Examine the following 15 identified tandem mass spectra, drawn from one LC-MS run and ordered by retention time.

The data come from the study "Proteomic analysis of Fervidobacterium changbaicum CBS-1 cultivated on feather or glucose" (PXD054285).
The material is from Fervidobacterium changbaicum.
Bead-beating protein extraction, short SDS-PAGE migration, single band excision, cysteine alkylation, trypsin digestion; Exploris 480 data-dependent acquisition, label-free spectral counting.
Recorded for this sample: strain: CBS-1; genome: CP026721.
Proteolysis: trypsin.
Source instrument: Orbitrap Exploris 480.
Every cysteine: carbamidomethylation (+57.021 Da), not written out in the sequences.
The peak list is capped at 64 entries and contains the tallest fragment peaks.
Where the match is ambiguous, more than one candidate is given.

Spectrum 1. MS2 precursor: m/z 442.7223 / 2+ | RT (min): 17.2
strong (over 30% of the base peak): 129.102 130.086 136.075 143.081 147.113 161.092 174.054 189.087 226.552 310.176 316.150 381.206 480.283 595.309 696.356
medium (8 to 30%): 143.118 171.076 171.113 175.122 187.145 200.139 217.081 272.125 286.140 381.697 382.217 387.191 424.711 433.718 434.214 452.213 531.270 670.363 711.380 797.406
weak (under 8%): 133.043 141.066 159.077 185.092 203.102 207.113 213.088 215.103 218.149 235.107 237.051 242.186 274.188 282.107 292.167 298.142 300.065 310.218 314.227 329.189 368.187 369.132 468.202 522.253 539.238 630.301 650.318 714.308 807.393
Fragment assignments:
y1-18 129.102
a2 161.092
y6 696.356
y1 147.113
y2 310.176
b2 189.087
Imm-Y 136.075
y1-17 130.086
y5 595.309
y4 480.283
internal-TDV 316.150
b2-18 171.076
internal-TDVA 387.191
internal-VA-28 143.118
internal-TD 217.081
internal-DVA 286.140
internal-VA 171.113
y7 797.406
b3-18 272.125
precursor-18(2+) 433.718
y2-18 292.167
internal-TT-18 185.092
internal-DV 215.103
internal-AY 235.107
internal-TDV-18 298.142
internal-AY-28 207.113
internal-TT 203.102
Possible peptides: {"STTDVAYK": "very strong, 99%"}
Molecular formula: C38H61N9O15; Monoisotopic mass: 883.4287 Da; Cleavages seen: 6 of 7

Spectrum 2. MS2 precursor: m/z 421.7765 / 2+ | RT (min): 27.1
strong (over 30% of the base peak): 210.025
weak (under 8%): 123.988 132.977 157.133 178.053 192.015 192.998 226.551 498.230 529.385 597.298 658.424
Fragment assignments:
a2 157.133
y5 658.424
y4 529.385
Possible peptides: {"AIEILRK": "strong, 90%"}
Molecular formula: C38H71N11O10; Monoisotopic mass: 841.5385 Da; Cleavages seen: 2 of 6

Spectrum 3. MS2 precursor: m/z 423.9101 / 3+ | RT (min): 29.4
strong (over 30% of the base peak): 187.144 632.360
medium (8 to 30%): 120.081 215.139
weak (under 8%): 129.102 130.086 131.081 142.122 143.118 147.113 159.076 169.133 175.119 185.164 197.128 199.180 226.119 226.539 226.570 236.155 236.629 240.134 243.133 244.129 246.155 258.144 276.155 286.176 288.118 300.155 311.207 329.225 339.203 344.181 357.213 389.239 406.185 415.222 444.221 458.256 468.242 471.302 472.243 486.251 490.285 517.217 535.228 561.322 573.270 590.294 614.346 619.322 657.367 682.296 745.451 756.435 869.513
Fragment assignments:
y6 657.367
y4 471.302
y7 756.435
y1 175.119
b2 159.076
b3 288.118
a2 131.081
y8 869.513
y4(2+) 236.155
Possible peptides: {"TGEILVGEPAKR": "strong, 90%"}
Molecular formula: C55H96N16O18; Monoisotopic mass: 1268.7089 Da; Cleavages seen: 7 of 11

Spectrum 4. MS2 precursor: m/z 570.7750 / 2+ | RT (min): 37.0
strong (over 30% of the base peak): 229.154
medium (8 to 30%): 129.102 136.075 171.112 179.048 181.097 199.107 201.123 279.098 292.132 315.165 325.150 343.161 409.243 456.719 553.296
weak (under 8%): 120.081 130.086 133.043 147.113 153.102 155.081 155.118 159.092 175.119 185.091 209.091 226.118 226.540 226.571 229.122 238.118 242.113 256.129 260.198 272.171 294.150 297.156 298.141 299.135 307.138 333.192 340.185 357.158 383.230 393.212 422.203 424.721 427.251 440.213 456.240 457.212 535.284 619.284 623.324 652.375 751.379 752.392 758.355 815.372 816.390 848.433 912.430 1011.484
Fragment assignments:
a2 201.123
y8(2+) 456.719
y1-18 129.102
Imm-Y 136.075
y8-64(2+) 424.721
y3 457.212
y7 815.372
y8-64 848.433
y8 912.430
y1 147.113
y7-64 751.379
y1-17 130.086
y2 294.150
y3-64 393.212
y6 758.355
y5-64 623.324
Possible peptides: {"VEPGAMVYM[Oxidation]K": "strong, 90%"}
Molecular formula: C50H81N11O15S2; Monoisotopic mass: 1139.5355 Da; Cleavages seen: 6 of 9

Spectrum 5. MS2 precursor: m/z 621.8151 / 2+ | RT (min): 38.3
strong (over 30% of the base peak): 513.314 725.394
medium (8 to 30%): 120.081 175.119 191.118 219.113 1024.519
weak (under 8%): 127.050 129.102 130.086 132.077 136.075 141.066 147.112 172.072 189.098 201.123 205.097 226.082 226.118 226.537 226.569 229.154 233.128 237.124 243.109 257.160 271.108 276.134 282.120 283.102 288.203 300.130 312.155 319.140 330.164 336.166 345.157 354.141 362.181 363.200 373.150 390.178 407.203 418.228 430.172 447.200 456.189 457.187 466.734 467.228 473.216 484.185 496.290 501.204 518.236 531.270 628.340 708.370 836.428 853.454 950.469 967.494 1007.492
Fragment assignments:
y4 513.314
y6 725.394
a2 191.118
Imm-F 120.081
y9 1024.519
b2 219.113
y1 175.119
b4 390.178
y7-17 836.428
internal-GN 172.072
y7 853.454
internal-NQ 243.109
y9-17 1007.492
b5 518.236
b3 276.134
internal-GNQ 300.130
a4 362.181
internal-FGN 319.140
b5-17 501.204
y2 288.203
y8 967.494
y4-17 496.290
y7-18(2+) 418.228
y5 628.340
y6-17 708.370
y6(2+) 363.200
internal-FG 205.097
b4-17 373.150
internal-FGNQ 447.200
internal-QP 226.118
y8-17 950.469
Possible peptides: {"AFGNQPDPQLR": "very strong, 99%"}
Molecular formula: C54H83N17O17; Monoisotopic mass: 1241.6153 Da; Cleavages seen: 8 of 10

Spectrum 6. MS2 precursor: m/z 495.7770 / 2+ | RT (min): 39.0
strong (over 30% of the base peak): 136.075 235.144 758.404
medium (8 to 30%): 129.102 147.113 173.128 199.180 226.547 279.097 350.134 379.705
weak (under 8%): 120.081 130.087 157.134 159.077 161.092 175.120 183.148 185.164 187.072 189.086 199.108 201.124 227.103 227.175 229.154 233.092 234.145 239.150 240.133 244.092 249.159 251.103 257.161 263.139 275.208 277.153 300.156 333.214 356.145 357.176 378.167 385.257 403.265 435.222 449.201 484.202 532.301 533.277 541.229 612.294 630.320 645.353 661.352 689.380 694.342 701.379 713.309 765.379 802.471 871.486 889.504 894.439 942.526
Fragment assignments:
y1-18 129.102
y1 147.113
a2 161.092
y6 689.380
y1-17 130.087
b2 189.086
y7 802.471
y2 234.145
y8-18 871.486
y8 889.504
y3 333.214
Possible peptides: {"TSINEIVSK": "strong, 90%"}
Molecular formula: C42H75N11O16; Monoisotopic mass: 989.5393 Da; Cleavages seen: 6 of 8

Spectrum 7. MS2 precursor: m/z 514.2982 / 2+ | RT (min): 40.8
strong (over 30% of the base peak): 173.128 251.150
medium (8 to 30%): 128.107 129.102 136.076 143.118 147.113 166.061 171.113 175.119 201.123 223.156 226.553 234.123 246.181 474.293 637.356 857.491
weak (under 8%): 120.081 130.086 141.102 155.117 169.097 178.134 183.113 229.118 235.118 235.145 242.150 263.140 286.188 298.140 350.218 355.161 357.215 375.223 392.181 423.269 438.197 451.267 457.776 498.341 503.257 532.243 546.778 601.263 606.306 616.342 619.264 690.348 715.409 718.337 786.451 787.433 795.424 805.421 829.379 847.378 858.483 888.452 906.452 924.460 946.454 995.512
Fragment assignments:
y1 175.119
a2 143.118
y8 857.491
b2 171.113
y5 616.342
b3 242.150
y6 715.409
y7 786.451
y4 503.257
Possible peptides: {"AVAAVLEQAR": "strong, 90%"}
Molecular formula: C44H78N14O14; Monoisotopic mass: 1026.5822 Da; Cleavages seen: 6 of 9
Likely interfering peptide: TVLHPAEGTYVEVK (3+), giving y1 147.113, b2 201.123, y2 246.181, y3 375.223, b4 451.267, y4 474.293, y5 637.356, y7 795.424, b8 805.421

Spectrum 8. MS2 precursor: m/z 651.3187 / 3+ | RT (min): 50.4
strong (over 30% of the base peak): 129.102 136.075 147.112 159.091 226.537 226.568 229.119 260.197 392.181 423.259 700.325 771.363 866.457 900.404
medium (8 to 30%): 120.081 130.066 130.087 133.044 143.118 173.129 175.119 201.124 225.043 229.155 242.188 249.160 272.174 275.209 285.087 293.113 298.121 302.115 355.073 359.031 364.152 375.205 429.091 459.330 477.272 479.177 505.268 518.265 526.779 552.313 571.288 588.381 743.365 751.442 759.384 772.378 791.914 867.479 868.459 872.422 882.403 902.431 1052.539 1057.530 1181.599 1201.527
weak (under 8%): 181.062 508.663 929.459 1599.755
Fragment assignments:
Imm-W 159.091
b8 900.404
y1-18 129.102
Imm-Y 136.075
b6 700.325
b7 771.363
y7 866.457
y1 147.112
y8 1052.539
b5 571.288
y6 751.442
y5 588.381
y1-17 130.087
b10 1201.527
y4 459.330
y2 275.209
y8(2+) 526.779
internal-LK 242.188
b8-18 882.403
internal-YEA 364.152
internal-DYEA 479.177
y8-17(2+) 518.265
internal-YE 293.113
y9 1181.599
internal-WD 302.115
Possible peptides: {"ERVADEAEWDYEALKK": "very strong, 99%"}
Molecular formula: C86H130N22O30; Monoisotopic mass: 1950.9323 Da; Cleavages seen: 10 of 15

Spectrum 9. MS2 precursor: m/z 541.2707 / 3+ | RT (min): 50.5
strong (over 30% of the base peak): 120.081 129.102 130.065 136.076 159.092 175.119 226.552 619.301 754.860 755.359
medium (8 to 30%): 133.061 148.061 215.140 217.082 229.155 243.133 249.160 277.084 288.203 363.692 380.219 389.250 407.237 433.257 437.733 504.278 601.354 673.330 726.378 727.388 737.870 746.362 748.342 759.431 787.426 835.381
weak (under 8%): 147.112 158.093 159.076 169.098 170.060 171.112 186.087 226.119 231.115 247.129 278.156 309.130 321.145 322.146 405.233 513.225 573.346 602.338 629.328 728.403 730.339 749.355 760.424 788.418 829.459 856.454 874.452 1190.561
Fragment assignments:
Imm-W 159.092
Imm-Y 136.076
y5 619.301
y12(2+) 13C 755.359
y1 175.119
y12(2+) 754.860
y7 835.381
b5 601.354
y3 389.250
y6 748.342
y4 504.278
y11(2+) 673.330
a6 759.431
y2 288.203
a2 249.160
b6 787.426
internal-SE 217.082
internal-TI 215.140
b3 433.257
b7(2+) 437.733
b7-18 856.454
y6-18 730.339
y1-17 158.093
internal-PA 169.098
b7 874.452
Possible peptides: {"IYRPAWSEDDTIR": "very strong, 99%"}
Molecular formula: C72H108N20O23; Monoisotopic mass: 1620.7896 Da; Cleavages seen: 11 of 12

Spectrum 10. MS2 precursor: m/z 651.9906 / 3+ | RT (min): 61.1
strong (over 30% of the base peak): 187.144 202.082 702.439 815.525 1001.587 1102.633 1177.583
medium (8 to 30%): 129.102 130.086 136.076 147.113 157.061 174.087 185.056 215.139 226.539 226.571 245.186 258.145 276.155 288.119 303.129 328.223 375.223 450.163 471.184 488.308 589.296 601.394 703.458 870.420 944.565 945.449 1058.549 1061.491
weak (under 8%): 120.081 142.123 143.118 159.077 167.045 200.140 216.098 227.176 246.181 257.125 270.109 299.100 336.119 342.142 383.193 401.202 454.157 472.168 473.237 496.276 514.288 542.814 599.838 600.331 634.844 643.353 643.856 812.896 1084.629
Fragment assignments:
a2 187.144
y10 1177.583
y1-18 129.102
y1 147.113
Imm-Y 136.076
b2 215.139
y15(2+) 870.420
y1-17 130.086
internal-DGYN 450.163
y10(2+) 589.296
Imm-F 120.081
internal-DGY 336.119
y2 246.181
y14(2+) 812.896
Possible peptides: {"TIDGYNIPEGRDEFTVK": "strong, 90%"}
Molecular formula: C86H132N22O30; Monoisotopic mass: 1952.9480 Da; Cleavages seen: 5 of 16

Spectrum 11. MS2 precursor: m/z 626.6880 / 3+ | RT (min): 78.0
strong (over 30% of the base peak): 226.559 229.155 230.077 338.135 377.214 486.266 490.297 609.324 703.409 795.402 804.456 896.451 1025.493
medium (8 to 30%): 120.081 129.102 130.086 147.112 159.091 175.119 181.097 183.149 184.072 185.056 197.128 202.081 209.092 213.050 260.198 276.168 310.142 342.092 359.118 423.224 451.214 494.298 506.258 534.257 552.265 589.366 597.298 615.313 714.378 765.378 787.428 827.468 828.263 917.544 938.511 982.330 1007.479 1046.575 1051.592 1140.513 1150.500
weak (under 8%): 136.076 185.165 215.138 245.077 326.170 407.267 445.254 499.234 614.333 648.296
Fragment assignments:
y5 486.266
y7 714.378
y1-18 129.102
b9 938.511
y1 147.112
Imm-W 159.091
y6 615.313
y8 827.468
b5-17 597.298
y1-17 130.086
b10 1051.592
b5 614.333
Possible peptides: {"GWKEIPIGGLIVEPGNAK": "strong, 90%"}
Molecular formula: C87H140N22O24; Monoisotopic mass: 1877.0411 Da; Cleavages seen: 7 of 17

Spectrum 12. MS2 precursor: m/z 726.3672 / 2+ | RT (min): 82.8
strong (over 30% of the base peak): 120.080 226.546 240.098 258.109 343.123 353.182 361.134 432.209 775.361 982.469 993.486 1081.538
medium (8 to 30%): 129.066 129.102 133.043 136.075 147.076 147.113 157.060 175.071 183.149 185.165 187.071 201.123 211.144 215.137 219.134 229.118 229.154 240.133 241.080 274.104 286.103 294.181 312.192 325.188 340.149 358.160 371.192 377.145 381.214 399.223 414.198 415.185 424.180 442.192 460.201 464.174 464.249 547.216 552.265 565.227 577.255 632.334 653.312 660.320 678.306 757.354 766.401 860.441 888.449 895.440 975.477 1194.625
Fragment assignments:
y8 982.469
b2-18 240.098
b2 258.109
b3-18 353.182
Imm-F 120.080
y9 1081.538
y2 294.181
y10 1194.625
y5 653.312
y1-18 129.102
y7 895.440
y4 552.265
y6 766.401
b3 371.192
b2-17 241.080
y1 147.113
Possible peptides: {"EQLVSELTEEFK": "very strong, 99%"}
Molecular formula: C64H102N14O24; Monoisotopic mass: 1450.7191 Da; Cleavages seen: 9 of 11

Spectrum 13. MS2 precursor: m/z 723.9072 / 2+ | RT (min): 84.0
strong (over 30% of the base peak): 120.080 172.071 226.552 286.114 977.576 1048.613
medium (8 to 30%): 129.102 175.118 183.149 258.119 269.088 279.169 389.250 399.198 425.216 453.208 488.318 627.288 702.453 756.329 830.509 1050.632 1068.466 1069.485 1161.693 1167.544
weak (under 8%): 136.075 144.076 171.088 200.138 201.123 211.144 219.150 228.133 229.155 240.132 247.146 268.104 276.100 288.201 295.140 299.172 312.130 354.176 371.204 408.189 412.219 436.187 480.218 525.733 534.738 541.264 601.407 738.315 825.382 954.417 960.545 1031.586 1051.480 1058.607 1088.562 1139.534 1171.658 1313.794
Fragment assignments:
y9 1048.613
Imm-F 120.080
y8 977.576
b3 286.114
b2 172.071
y7 830.509
y6 702.453
y10 1161.693
y1 175.118
b4 399.198
y3 389.250
a3 258.119
b3-17 269.088
y4 488.318
b5-17 453.208
internal-NI 228.133
y5 601.407
a4 371.204
internal-NI-28 200.138
internal-VT 201.123
y9-17 1031.586
a2 144.076
internal-NIA 299.172
y8-17 960.545
y2 288.201
b3-18 268.104
Possible peptides: {"NGNIAFQTLVTLR": "very strong, 99%"}
Molecular formula: C64H107N19O19; Monoisotopic mass: 1445.7991 Da; Cleavages seen: 11 of 12

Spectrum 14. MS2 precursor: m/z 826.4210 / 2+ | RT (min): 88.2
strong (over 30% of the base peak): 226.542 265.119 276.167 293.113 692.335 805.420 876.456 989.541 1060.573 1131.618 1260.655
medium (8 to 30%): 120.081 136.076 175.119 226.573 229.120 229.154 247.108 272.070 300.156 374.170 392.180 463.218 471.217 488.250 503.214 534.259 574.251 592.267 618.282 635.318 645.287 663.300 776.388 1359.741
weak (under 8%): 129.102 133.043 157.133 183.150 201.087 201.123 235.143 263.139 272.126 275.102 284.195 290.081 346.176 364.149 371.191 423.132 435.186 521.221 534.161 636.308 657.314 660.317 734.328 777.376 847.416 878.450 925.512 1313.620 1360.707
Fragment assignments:
y8 876.456
y2 276.167
y6 692.335
y9 989.541
a2 265.119
y10 1060.573
y7 805.420
b2 293.113
y12 1260.655
y11 1131.618
y4 488.250
y5 635.318
Imm-Y 136.076
b3-18 374.170
internal-VEA 300.156
b6 663.300
y4-17 471.217
b3 392.180
internal-VE 229.120
Imm-F 120.081
y1 175.119
y13 1359.741
b4-18 503.214
b6-18 645.287
b5 592.267
b5-18 574.251
internal-YVEA 463.218
y5-17 618.282
b7 776.388
internal-EAA 272.126
b2-18 275.102
internal-YV 263.139
b8 847.416
internal-YV-28 235.143
b4 521.221
internal-VE-28 201.123
internal-EA 201.087
internal-VEAA 371.191
Possible peptides: {"EYVEAAIALGFPDTR": "very strong, 99%"}
Molecular formula: C75H114N18O24; Monoisotopic mass: 1650.8253 Da; Cleavages seen: 12 of 14

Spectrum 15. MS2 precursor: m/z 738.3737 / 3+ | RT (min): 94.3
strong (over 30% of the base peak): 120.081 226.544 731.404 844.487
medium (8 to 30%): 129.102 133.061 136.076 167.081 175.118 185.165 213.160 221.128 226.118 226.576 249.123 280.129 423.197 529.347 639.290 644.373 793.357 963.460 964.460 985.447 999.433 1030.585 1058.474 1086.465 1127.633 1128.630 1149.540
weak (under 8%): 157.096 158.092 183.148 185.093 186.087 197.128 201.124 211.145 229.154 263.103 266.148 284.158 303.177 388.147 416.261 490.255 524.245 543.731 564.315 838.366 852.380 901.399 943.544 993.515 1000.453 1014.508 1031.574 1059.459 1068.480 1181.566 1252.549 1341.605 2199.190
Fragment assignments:
Imm-F 120.081
y6 731.404
y7 844.487
b9 1086.465
internal-TF-28 221.128
internal-TF 249.123
y9 1030.585
Imm-Y 136.076
y1 175.118
y4 529.347
internal-VL-28 185.165
y5 644.373
internal-VL 213.160
internal-SP-18 167.081
y10 13C 1128.630
y10 1127.633
b8 999.433
a9 1058.474
y8 943.544
internal-SP-28 157.096
a2 158.092
internal-PSV 284.158
b11-18 1252.549
b9(2+) 543.731
y3 416.261
internal-LS 201.124
y2 303.177
y10(2+) 564.315
y17(2+) 1014.508
internal-SP 185.093
b2 186.087
internal-PSV-18 266.148
Possible peptides: {"NAMDRYTFSPSVLSDILQR": "very strong, 99%"}
Molecular formula: C96H153N27O31S; Monoisotopic mass: 2212.0947 Da; Cleavages seen: 12 of 18